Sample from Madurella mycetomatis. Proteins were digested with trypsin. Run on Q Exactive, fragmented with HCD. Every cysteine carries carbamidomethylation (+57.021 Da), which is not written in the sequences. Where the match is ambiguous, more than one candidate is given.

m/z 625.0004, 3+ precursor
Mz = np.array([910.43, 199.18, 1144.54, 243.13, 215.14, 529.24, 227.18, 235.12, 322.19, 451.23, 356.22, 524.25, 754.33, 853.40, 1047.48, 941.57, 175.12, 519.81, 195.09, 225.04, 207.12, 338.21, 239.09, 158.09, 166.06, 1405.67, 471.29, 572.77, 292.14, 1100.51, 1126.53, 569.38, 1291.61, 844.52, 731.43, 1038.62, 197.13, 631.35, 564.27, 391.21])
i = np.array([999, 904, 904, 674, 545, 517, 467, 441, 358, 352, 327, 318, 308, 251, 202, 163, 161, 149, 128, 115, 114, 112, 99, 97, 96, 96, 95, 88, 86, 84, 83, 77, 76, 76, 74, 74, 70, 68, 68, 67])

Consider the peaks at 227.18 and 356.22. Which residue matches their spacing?
The gap is 129.04, which matches glutamate (E), residue mass 129.04.

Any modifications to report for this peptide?
No, there is none to report.

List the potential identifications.
  LLEILFPHGVTSDEFR (confidence 99%)

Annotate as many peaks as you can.
y1 175.12
y2 322.19
y3 451.23
y6 754.33
y7 853.40
y8 910.43
y9 1047.48
y9++ 524.25
y10 1144.54
y10++ 572.77
y11 1291.61
b2 227.18
b3 356.22
y1-NH3 158.09
y10-H2O 1126.53
b3-H2O 338.21
a2 199.18
int(HG) 195.09
int(PH-CO) 207.12
int(LE-CO) 215.14
int(PH) 235.12
int(LE) 243.13
int(PHG) 292.14
int(PHGV) 391.21

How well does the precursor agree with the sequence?
Error in ppm: +0.7 (calculated m/z 625.0000).

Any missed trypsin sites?
No, none.

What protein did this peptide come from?
Puromycin N-acetyltransferase (MMYC01_209073, A0A175VXE8), residues 33 to 48.

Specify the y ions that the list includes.
y1, y2, y3, y6, y7, y8, y9, y10 and y11.